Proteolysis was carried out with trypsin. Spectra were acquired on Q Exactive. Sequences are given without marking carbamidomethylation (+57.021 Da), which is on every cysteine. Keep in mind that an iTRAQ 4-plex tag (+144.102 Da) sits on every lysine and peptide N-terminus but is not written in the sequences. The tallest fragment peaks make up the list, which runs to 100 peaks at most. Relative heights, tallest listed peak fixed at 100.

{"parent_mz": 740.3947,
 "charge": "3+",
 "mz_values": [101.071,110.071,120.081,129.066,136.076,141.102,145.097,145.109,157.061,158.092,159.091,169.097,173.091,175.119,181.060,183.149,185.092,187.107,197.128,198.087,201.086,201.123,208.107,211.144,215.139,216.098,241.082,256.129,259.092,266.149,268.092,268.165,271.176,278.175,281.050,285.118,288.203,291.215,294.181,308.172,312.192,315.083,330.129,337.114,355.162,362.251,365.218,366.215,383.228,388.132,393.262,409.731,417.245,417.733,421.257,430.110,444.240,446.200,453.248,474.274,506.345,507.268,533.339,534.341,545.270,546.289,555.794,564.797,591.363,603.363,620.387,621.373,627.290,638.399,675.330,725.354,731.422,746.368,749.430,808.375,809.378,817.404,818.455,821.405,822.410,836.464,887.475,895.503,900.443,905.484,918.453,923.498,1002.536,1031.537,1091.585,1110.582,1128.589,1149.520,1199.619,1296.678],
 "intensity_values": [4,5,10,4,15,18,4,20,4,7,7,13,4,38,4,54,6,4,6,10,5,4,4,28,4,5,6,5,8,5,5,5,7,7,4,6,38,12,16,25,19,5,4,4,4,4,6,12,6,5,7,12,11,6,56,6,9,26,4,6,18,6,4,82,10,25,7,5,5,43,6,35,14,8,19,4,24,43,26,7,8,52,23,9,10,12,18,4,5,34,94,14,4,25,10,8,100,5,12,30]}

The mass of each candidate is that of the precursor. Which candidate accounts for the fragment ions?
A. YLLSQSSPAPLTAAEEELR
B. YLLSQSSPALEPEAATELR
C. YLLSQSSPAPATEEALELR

Option A, YLLSQSSPAPLTAAEEELR.

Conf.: 99%
Fragment assignments:
mz,ion
175.119,y1
288.203,y2
417.245,y3
546.289,y4
675.330,y5
746.368,y6
817.404,y7
918.453,y8
1031.537,y9
1128.589,y10
564.797,y10++
1199.619,y11
1296.678,y12
308.172,b1
421.257,b2
534.341,b3
621.373,b4
749.430,b5
836.464,b6
923.498,b7
1091.585,b9
158.092,y1-NH3
271.176,y2-NH3
900.443,y8-H2O
507.268,y9-H2O++
1110.582,y10-H2O
555.794,y10-H2O++
603.363,b4-H2O
731.422,b5-H2O
818.455,b6-H2O
905.484,b7-H2O
1002.536,b8-H2O
393.262,a2
506.345,a3
895.503,a7
141.102,int. PA-CO
145.097,int. TA-CO
169.097,int. PA
173.091,int. TA
183.149,int. PL-CO
185.092,int. SP
197.128,int. LT-H2O
198.087,int. SQ-H2O
201.086,int. AE
201.123,int. LS
211.144,int. PL
215.139,int. LT
216.098,int. SQ
241.082,int. EE-H2O
256.129,int. SPA
259.092,int. EE
266.149,int. PAP
294.181,int. PLT-H2O
312.192,int. PLT
330.129,int. AEE
383.228,int. APLT
388.132,int. EEE
101.071,imm(Q)
136.076,imm(Y)
145.109,cleaved tag